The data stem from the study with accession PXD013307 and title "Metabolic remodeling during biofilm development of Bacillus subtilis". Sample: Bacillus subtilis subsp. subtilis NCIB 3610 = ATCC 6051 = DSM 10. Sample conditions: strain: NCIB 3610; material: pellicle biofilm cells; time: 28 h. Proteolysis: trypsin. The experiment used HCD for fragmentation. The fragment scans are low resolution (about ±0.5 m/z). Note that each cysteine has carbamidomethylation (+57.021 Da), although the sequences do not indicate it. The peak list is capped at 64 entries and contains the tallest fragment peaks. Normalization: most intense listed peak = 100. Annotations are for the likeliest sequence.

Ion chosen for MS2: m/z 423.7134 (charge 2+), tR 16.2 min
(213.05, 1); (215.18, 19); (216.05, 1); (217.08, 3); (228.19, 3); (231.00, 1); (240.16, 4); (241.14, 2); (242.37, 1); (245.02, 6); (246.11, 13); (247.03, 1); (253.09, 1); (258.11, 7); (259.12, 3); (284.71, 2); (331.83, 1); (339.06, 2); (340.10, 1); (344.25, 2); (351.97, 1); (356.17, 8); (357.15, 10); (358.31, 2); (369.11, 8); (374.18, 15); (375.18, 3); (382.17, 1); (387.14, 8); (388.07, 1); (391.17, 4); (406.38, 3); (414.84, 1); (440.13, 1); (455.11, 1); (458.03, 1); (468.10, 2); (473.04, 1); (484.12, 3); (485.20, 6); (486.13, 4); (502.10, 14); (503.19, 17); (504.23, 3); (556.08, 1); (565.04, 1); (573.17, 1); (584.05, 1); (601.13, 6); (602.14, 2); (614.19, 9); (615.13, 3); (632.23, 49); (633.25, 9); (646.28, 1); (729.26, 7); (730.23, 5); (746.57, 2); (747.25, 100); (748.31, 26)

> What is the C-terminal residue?
Lysine, written K.

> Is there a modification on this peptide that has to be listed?
No, nothing to report.

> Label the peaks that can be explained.
747.25 y6
632.23 y5
748.31 y6 13C
215.18 b2
503.19 y4
374.18 y3
246.11 y2
357.15 y3-17
633.25 y5 13C
614.19 y5-18
356.17 y3-18
729.26 y6-18
601.13 b5
485.20 y4-18
228.19 y2-18
504.23 y4 13C
375.18 y3 13C
602.14 b5 13C
358.31 y3-17 13C

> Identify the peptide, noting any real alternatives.
VDEEQVK
Match confidence: high

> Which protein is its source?
Chaperone protein DnaK (dnaK, P17820), residues 527 to 533.

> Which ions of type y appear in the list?
y2, y3, y4, y5 and y6.

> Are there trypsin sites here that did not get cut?
No.